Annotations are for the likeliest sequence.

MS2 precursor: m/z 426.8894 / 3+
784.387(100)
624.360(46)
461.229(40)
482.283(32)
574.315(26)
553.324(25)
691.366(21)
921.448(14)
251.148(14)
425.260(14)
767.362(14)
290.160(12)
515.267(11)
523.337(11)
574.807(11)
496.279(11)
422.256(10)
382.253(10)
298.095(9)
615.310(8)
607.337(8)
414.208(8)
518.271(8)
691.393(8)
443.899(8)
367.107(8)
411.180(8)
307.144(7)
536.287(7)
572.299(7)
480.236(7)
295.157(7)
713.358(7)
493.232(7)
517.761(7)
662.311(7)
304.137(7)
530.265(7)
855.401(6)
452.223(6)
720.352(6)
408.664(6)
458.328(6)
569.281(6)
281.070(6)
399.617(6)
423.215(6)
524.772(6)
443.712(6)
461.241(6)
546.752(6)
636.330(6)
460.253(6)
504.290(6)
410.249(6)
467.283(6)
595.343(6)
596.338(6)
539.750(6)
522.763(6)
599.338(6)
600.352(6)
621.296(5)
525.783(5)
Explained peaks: 425.26: y3 | 482.28: y4 | 553.32: y5 | 624.36: y6 | 784.39: y7 | 921.45: y8 | 461.23: y8++ | 517.76: y9++ | 574.32: y10++ | 295.16: y2-NH3 | 536.29: y5-NH3 | 607.34: y6-NH3 | 767.36: y7-NH3 | 298.10: int. HC[Carbamidomethyl] | 411.18: int. IHC[Carbamidomethyl]
Call: MIIHC[Carbamidomethyl]AAGLHR
Certainty: 0.99
Modifications: carbamidomethylation on C5
Elemental formula: C54H91N19O13S2
Theoretical neutral mass: 1277.6485 Da
Explained intensity: 49%
Cleavages seen: 8 of 10
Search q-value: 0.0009
Precursor neutral mass: 1277.646 Da
Stretches of unproven order: L9-R11

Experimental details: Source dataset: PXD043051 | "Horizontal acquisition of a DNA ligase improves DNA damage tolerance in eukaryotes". Source species: Adineta vaga. The sample: material: whole animal soluble protein extract. enzyme=trypsin. The experiment used timsTOF Pro as its mass spectrometer.